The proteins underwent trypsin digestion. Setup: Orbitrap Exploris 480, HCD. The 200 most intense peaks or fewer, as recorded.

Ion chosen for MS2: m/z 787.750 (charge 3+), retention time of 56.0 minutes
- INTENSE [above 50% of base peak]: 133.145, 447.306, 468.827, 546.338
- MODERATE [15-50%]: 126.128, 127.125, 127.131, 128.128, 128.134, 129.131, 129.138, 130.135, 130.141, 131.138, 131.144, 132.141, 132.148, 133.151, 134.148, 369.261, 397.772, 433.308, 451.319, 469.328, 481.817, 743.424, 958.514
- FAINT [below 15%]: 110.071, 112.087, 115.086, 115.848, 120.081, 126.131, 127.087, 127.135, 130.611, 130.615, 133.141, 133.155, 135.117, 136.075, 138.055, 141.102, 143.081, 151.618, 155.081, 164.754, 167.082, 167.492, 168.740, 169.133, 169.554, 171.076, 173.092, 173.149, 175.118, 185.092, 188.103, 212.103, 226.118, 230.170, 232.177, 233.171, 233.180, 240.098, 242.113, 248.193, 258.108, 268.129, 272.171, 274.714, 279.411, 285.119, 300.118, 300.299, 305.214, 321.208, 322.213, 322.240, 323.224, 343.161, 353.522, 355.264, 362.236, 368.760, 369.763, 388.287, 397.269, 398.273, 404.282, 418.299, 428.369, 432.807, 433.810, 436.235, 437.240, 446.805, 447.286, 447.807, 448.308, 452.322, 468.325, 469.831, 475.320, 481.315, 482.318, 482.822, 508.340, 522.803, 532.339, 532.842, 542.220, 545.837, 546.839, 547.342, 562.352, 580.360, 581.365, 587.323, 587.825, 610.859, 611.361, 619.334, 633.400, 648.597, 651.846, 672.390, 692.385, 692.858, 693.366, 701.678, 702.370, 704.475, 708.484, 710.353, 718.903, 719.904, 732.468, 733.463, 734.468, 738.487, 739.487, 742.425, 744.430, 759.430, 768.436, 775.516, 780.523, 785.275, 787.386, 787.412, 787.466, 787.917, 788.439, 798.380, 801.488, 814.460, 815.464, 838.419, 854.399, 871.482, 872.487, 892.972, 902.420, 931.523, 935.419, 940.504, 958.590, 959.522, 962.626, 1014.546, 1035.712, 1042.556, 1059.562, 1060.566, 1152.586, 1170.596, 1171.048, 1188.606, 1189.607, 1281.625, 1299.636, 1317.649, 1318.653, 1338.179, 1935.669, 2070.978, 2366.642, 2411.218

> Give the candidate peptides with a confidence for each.
(tmtpro)-K(tmtpro)GVC(triox)EETSGAYEK(tmtpro) (probable)

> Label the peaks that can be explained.
| m/z | ion |
|---|---|
| 447.306 | b3++ |
| 133.145 | reporter ion |
| 131.144 | reporter ion |
| 130.141 | reporter ion |
| 134.148 | reporter ion |
| 129.138 | reporter ion |
| 128.134 | reporter ion |
| 127.131 | reporter ion |
| 369.261 | b1++ |
| 130.135 | reporter ion |
| 133.151 | reporter ion |
| 127.125 | reporter ion |
| 126.128 | reporter ion |
| 129.131 | reporter ion |
| 128.128 | reporter ion |
| 131.138 | reporter ion |
| 433.308 | y1-H2O+ |
| 132.141 | reporter ion |
| 132.148 | reporter ion |
| 451.319 | y1+ |
| 958.514 | y6+ |
| 397.772 | b2++ |
| 743.424 | y3+ |
| 871.482 | y5+ |
| 1059.562 | y7+ |
| 580.360 | y2+ |
| 447.807 | b3++ isotope |
| 305.214 | intact tag |
| 1188.606 | y8+ |
| 587.323 | b5++ |
| 814.460 | y4+ |
| 1317.649 | y9+ |
| 522.803 | b4++ |
| 1170.596 | y8-H2O+ |
| 1060.566 | y7+ isotope |
| 369.763 | b1++ isotope |
| 136.075 | imm(Y) |
| 398.273 | b2++ isotope |
| 959.522 | y6+ isotope |
| 651.846 | b6++ |
| 1299.636 | y9-H2O+ |
| 587.825 | b5++ isotope |
| 1189.607 | y8+ isotope |
| 448.308 | b3++ 2nd isotope |
| 1318.653 | y9+ isotope |
| 562.352 | y2-H2O+ |
| 872.487 | y5+ isotope |
| 744.430 | y3+ isotope |
| 126.131 | reporter ion |
| 693.366 | b7-H2O++ |
| 452.322 | y1+ isotope |
| 581.365 | y2+ isotope |
| 815.464 | y4+ isotope |
| 133.141 | reporter ion |
| 133.155 | reporter ion |
| 940.504 | y6-H2O+ |
| 702.370 | b7++ |
| 127.135 | reporter ion |

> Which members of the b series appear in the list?
b1, b2, b3, b4, b5, b6 and b7.

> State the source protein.
Protein AMBP (AMBP, P02760), residues 88 to 100.

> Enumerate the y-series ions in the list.
y1, y2, y3, y4, y5, y6, y7, y8 and y9.

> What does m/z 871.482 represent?
The signal at m/z 871.482 corresponds to y5+, namely the last 5 residues (GAYEK), charge 1+.